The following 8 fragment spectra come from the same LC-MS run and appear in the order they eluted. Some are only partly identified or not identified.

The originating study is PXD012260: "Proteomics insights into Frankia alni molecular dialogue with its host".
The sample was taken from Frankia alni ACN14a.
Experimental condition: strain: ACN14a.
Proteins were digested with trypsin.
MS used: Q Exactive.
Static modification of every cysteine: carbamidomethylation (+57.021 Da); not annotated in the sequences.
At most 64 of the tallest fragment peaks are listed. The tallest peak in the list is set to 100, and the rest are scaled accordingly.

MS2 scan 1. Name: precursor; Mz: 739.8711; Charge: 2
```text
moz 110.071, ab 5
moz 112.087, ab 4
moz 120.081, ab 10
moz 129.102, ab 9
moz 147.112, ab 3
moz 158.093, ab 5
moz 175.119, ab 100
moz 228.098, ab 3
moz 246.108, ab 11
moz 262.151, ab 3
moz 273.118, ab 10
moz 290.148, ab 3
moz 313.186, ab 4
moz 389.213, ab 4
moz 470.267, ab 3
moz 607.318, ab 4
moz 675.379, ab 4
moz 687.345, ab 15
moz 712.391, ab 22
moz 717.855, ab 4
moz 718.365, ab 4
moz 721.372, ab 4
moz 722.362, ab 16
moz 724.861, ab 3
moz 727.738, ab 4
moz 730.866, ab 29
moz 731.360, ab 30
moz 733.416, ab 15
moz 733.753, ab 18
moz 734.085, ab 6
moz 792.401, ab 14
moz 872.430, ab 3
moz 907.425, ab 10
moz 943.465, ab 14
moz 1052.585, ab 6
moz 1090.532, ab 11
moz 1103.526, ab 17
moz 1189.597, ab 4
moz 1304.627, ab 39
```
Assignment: SGTIGRDNAAFVDR (99%)
Modifications: none | Molecular formula: C61H99N21O22 | Protein match: DNA-binding protein (FRAAL5502, Q0REH5) | Order not shown by the fragments: S1-T3, I4-R6, N8-A9
Peak assignments: R-NH3 immonium at 112.087, F immonium at 120.081, y1-NH3 at 158.093, y1 at 175.119, b3-H2O at 228.098, b3 at 246.108, y2-NH3 at 273.118, y2 at 290.148, y3 at 389.213, y5 at 607.318, b7 at 687.345, parent-H2O²⁺ at 730.866, parent-NH3²⁺ at 731.360, y7 at 792.401, b9 at 872.430, y8 at 907.425, b10 at 943.465, b11 at 1090.532, y10-NH3 at 1103.526, b12 at 1189.597, b13 at 1304.627

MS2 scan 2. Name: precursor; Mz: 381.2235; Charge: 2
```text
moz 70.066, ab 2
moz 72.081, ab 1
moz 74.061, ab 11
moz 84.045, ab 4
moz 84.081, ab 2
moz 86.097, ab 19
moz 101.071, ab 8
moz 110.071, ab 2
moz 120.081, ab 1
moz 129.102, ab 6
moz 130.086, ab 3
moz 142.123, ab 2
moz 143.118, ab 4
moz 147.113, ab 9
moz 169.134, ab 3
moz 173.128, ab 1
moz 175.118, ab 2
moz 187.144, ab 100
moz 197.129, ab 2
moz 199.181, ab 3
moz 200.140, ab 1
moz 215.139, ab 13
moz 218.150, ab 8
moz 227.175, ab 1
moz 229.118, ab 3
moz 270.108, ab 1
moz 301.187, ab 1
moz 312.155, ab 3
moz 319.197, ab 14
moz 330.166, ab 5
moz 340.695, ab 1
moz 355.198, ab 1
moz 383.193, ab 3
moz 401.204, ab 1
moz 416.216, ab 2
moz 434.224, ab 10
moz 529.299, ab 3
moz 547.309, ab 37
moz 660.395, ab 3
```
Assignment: TLLDTAK (99%)
Modifications: none | Molecular formula: C33H60N8O12 | Protein match: Beta sliding clamp (dnaN, Q0RUQ2) | Order not shown by the fragments: none
Peak assignments: a1 at 74.061, K-NH3 immonium at 84.081, L/I immonium at 86.097, y1-H2O at 129.102, y1-NH3 at 130.086, y1 at 147.113, a2 at 187.144, b2-H2O at 197.129, internal-LL-CO at 199.181, y2-H2O at 200.140, b2 at 215.139, y2 at 218.150, internal-LL at 227.175, internal-LD at 229.118, y3-H2O at 301.187, internal-LDT-H2O at 312.155, y3 at 319.197, internal-LDT at 330.166, internal-LDTA at 401.204, y4-H2O at 416.216, y4 at 434.224, y5-H2O at 529.299, y5 at 547.309, y6 at 660.395

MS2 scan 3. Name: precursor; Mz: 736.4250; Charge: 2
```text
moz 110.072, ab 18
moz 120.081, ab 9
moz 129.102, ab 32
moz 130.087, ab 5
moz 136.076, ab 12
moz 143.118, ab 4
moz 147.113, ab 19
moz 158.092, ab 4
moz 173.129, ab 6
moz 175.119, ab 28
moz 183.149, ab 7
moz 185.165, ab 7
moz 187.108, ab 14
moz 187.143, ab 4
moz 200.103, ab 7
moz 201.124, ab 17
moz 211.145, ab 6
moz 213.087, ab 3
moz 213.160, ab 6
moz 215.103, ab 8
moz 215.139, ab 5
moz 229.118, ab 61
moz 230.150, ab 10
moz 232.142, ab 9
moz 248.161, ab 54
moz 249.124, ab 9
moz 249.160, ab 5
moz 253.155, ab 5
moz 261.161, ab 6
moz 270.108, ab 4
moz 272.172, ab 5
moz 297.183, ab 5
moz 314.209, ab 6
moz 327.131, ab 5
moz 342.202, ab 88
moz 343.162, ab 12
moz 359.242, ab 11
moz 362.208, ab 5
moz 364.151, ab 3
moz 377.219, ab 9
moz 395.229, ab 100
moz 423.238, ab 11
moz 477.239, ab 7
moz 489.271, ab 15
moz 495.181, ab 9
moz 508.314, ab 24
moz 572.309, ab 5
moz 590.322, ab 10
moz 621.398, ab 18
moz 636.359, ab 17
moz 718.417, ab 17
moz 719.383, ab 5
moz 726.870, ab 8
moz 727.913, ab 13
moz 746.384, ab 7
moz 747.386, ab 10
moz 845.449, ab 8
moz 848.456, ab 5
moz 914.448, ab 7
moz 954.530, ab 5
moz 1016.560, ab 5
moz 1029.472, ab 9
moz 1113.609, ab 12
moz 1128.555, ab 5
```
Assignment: RYAQLAPVVDLAR (45%); else anything else (55%)
Peak assignments: Y immonium at 136.076, y1-NH3 at 158.092, y1 at 175.119, y3 at 359.242, parent-NH3²⁺ at 727.913, b10 at 1113.609

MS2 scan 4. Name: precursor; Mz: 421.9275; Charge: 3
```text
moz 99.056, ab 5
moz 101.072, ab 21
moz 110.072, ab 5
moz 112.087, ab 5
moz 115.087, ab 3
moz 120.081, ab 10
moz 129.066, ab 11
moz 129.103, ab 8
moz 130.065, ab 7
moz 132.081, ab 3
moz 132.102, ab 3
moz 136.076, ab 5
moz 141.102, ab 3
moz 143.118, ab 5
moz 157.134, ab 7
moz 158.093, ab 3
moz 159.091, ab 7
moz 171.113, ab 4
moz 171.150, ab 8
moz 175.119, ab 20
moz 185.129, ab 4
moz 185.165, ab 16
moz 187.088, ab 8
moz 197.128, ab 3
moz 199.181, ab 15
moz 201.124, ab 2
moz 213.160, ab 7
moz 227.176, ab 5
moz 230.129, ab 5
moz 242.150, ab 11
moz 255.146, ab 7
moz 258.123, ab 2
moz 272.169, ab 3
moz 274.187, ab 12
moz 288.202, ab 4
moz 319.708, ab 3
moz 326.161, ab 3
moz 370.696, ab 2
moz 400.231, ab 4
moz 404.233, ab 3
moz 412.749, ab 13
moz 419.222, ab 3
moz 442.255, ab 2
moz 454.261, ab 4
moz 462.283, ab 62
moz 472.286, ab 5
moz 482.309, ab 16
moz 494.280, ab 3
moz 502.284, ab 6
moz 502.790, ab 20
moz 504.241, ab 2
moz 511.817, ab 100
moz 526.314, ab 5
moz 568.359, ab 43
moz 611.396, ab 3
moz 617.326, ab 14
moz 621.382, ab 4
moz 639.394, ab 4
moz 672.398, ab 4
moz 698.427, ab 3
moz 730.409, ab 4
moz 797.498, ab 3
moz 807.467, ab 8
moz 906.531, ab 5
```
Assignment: GAIVVWRPLPR (99%)
Modifications: none | Molecular formula: C60H98N18O12 | Protein match: Heat shock protein hspR (FRAAL6642, Q0RBC1) | Order not shown by the fragments: G1-A2, P8-L9
Peak assignments: a2 at 101.072, R-NH3 immonium at 112.087, b2 at 129.066, internal-AI-CO at 157.134, y1-NH3 at 158.093, W immonium at 159.091, y1 at 175.119, internal-AI at 185.129, internal-IV-CO at 185.165, internal-IV at 213.160, b3 at 242.150, y2-NH3 at 255.146, y2 at 272.169, y5²⁺ at 319.708, y6-NH3²⁺ at 404.233, y6²⁺ at 412.749, internal-VWR at 442.255, y7²⁺ at 462.283, y4 at 482.309, y8²⁺ at 511.817, y9²⁺ at 568.359, y5-NH3 at 621.382, y6-NH3 at 807.467, y7-NH3 at 906.531

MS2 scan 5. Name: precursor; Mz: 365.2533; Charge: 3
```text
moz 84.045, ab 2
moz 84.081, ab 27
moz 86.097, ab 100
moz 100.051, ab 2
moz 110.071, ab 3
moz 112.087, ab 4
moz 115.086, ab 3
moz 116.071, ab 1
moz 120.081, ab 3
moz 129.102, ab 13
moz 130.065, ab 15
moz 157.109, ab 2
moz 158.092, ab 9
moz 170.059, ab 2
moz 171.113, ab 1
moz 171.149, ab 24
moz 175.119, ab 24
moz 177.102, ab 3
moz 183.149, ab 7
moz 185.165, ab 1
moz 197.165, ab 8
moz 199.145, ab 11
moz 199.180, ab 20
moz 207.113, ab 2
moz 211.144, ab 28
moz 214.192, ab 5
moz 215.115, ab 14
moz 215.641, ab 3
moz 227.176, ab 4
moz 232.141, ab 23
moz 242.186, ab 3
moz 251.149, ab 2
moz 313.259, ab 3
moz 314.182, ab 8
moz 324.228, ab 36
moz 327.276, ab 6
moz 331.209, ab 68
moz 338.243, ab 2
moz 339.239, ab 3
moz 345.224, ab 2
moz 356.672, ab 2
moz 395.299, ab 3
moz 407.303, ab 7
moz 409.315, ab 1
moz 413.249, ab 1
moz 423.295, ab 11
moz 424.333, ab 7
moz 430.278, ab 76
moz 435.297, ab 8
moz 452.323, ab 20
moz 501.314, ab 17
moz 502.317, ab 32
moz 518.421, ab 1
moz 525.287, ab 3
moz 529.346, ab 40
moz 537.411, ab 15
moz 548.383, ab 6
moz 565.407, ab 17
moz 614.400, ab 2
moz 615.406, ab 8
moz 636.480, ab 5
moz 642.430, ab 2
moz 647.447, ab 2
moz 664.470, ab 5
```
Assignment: KIPLIVVVGR (99%)
Modifications: none | Molecular formula: C52H96N14O11 | Protein match: Threonine--tRNA ligase (thrS, Q0RTX6) | Order not shown by the fragments: K1-I2
Peak assignments: K-NH3 immonium at 84.081, L/I immonium at 86.097, R-NH3 immonium at 112.087, y1-H2O at 157.109, y1-NH3 at 158.092, internal-VV-CO at 171.149, y1 at 175.119, internal-IP-CO at 183.149, internal-VV at 199.145, internal-LI-CO at 199.180, internal-IP at 211.144, a2 at 214.192, y2-NH3 at 215.115, y4²⁺ at 215.641, internal-LI at 227.176, y2 at 232.141, b2 at 242.186, y3-NH3 at 314.182, b6-NH3²⁺ at 324.228, y3 at 331.209, b3 at 339.239, y4-NH3 at 413.249, b8-NH3²⁺ at 423.295, y4 at 430.278, b4-NH3 at 435.297, b4 at 452.323, y5 at 529.346, a5 at 537.411, b5-NH3 at 548.383, b5 at 565.407, a6 at 636.480, y6 at 642.430, b6-NH3 at 647.447, b6 at 664.470

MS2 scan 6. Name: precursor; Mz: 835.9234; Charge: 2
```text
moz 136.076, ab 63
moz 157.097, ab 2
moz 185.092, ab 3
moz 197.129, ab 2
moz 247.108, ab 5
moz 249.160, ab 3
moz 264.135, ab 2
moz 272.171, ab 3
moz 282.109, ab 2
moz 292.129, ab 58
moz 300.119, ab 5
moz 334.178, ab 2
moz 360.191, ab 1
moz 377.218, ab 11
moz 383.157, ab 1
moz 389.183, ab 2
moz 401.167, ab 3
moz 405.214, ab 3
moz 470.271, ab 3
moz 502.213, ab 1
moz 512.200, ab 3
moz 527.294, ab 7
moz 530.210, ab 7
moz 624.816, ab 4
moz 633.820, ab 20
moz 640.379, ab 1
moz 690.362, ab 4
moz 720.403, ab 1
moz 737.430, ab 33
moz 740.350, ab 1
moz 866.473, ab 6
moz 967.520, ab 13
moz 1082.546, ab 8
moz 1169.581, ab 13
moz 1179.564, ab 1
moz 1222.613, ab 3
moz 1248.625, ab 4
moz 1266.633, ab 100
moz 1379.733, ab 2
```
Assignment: AGYLPSDTEPLGPTPR (99%)
Modifications: none | Molecular formula: C74H115N19O25 | Protein match: Nitroreductase domain-containing protein (FRAAL1586, Q0RQD4) | Order not shown by the fragments: A1-Y3, P13-T14, P15-R16
Peak assignments: Y immonium at 136.076, internal-PS-CO at 157.097, internal-PS at 185.092, a3 at 264.135, y2 at 272.171, internal-PSD-H2O at 282.109, b3 at 292.129, internal-PSD at 300.119, internal-GYL at 334.178, a4 at 377.218, internal-PSDT at 401.167, b4 at 405.214, y4 at 470.271, y5 at 527.294, internal-PSDTE at 530.210, y12-H2O²⁺ at 624.816, y12²⁺ at 633.820, y6 at 640.379, y13²⁺ at 690.362, y7-NH3 at 720.403, y7 at 737.430, y8 at 866.473, y9 at 967.520, y10 at 1082.546, y11 at 1169.581, y12-H2O at 1248.625, y12 at 1266.633

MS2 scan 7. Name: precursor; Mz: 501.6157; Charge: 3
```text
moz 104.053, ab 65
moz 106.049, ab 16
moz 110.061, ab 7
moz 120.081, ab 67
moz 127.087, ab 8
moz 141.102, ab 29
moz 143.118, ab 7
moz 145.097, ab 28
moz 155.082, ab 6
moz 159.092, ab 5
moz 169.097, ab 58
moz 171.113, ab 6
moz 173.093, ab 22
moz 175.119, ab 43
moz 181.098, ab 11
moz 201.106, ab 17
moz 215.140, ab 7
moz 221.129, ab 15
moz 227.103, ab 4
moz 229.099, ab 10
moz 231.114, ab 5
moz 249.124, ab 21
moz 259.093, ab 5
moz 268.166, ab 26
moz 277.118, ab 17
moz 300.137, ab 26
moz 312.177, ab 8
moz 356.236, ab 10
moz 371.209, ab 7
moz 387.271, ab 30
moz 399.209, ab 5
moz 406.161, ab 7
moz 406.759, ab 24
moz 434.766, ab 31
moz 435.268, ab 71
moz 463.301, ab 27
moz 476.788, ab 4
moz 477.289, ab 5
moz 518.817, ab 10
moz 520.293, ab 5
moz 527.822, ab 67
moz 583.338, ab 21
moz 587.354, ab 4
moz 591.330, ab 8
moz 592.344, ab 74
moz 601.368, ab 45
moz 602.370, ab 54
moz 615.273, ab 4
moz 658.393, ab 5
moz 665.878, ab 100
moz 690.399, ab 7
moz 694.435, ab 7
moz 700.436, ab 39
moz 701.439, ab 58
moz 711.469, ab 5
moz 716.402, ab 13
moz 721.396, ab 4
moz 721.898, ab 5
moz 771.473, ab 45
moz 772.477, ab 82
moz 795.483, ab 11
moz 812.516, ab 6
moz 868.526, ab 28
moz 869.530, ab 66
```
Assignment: ATFEEITGPLLRR (99%)
Modifications: none | Molecular formula: C67H111N19O20 | Protein match: Uncharacterized protein (FRAAL5893, Q0RDF1) | Order not shown by the fragments: G8-R12
Peak assignments: F immonium at 120.081, a2 at 145.097, b2-H2O at 155.082, b2 at 173.093, y1 at 175.119, internal-GPL at 268.166, y6²⁺ at 356.236, internal-FEE at 406.161, y7²⁺ at 406.759, y8²⁺ at 463.301, y9-H2O²⁺ at 518.817, y9²⁺ at 527.822, y10-H2O²⁺ at 583.338, y10²⁺ at 592.344, y11²⁺ at 665.878, y6-NH3 at 694.435, y6 at 711.469, y12²⁺ at 716.402, y7-NH3 at 795.483, y7 at 812.516
Looks chimeric with: MPAVVDLVR/2 at m/z 500.29, with b2 at 229.099, b3 at 300.137, y3 at 387.271, b4 at 399.209, y5 at 601.368, y6 at 700.436, y7 at 771.473, y8 at 868.526

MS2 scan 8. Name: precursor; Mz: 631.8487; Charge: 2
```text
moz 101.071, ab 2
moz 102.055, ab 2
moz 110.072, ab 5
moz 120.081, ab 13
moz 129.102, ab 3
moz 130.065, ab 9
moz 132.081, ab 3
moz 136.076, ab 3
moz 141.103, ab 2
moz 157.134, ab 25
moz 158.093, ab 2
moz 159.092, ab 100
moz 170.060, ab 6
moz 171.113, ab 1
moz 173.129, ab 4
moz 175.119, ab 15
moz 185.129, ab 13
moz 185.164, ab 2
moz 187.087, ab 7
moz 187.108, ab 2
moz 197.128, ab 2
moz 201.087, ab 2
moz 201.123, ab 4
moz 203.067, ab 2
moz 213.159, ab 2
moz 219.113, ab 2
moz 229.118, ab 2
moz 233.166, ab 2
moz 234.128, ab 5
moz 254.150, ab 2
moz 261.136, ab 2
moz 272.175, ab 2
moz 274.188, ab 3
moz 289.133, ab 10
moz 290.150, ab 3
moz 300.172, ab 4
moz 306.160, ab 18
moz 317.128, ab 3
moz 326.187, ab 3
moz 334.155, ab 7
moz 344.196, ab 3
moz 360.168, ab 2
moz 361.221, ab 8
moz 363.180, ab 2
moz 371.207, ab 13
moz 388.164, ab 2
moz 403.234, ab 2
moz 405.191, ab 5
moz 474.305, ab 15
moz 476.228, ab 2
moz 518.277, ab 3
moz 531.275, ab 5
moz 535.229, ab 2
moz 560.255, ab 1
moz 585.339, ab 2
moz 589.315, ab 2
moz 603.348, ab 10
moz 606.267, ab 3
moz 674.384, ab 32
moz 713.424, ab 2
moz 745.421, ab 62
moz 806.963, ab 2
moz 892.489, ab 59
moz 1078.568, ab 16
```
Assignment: ALWFAAELSVR (99%)
Modifications: none | Molecular formula: C60H91N15O15 | Protein match: Hydrolase (FRAAL6554, Q0RBK7) | Order not shown by the fragments: A1-L2
Peak assignments: E immonium at 102.055, F immonium at 120.081, a2 at 157.134, y1-NH3 at 158.093, W immonium at 159.092, internal-LS-CO at 173.129, y1 at 175.119, b2 at 185.129, internal-SV at 187.108, internal-AE at 201.087, internal-LS at 201.123, internal-FA at 219.113, internal-LW-CO at 272.175, y2 at 274.188, internal-FAA at 290.150, internal-LW at 300.172, internal-WF-CO at 306.160, internal-WF at 334.155, y3-NH3 at 344.196, y3 at 361.221, b3 at 371.207, internal-WFA at 405.191, y4 at 474.305, internal-WFAA at 476.228, b4 at 518.277, y9-NH3²⁺ at 531.275, y5-H2O at 585.339, b5 at 589.315, y5 at 603.348, y6 at 674.384, y7 at 745.421, y8 at 892.489, y9 at 1078.568